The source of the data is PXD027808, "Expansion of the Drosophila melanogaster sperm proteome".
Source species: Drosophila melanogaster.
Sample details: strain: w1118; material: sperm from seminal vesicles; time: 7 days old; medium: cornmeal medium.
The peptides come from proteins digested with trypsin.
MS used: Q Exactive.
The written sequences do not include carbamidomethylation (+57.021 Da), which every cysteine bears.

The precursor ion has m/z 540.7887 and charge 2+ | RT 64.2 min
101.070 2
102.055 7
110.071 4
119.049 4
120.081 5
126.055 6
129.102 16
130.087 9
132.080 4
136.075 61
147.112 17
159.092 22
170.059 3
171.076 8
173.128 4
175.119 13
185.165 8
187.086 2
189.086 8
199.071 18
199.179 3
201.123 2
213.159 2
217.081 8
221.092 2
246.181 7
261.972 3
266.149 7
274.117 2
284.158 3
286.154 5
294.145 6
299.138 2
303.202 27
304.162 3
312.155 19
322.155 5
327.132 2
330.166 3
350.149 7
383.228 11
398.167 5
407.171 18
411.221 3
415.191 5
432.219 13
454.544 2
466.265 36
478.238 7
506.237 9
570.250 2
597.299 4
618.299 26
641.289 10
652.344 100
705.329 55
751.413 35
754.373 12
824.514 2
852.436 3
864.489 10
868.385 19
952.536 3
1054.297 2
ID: ESLVWYGVK (confidence 0.99)
Mods: none
Molecular formula: C52H77N11O14
Theoretical neutral mass: 1079.5651 Da
Share of listed intensity explained: 65%
Measured neutral mass: 1079.563 Da
Identified fragments: 102.055 [a1], 129.102 [y1-H2O], 130.087 [y1-NH3], 136.075 [imm(Y)], 147.112 [y1], 159.092 [imm(W)], 173.128 [internal-SL-CO], 185.165 [internal-LV-CO], 189.086 [a2], 199.071 [b2-H2O], 201.123 [internal-SL], 213.159 [internal-LV], 217.081 [b2], 221.092 [internal-YG], 246.181 [y2], 286.154 [internal-VW], 303.202 [y3], 312.155 [b3-H2O], 322.155 [internal-WY-CO], 330.166 [b3], 350.149 [internal-WY], 407.171 [internal-WYG], 411.221 [b4-H2O], 466.265 [y4], 506.237 [internal-VWYG], 597.299 [b5-H2O], 652.344 [y5], 751.413 [y6], 864.489 [y7]
Apparently also in the isolation window: DKYYALYSWQER, charge 3, m/z 541.26; its peaks: 175.119 [y1], 304.162 [y2], 432.219 [y3], 618.299 [y4], 641.289 [b5], 705.329 [y5], 754.373 [b6]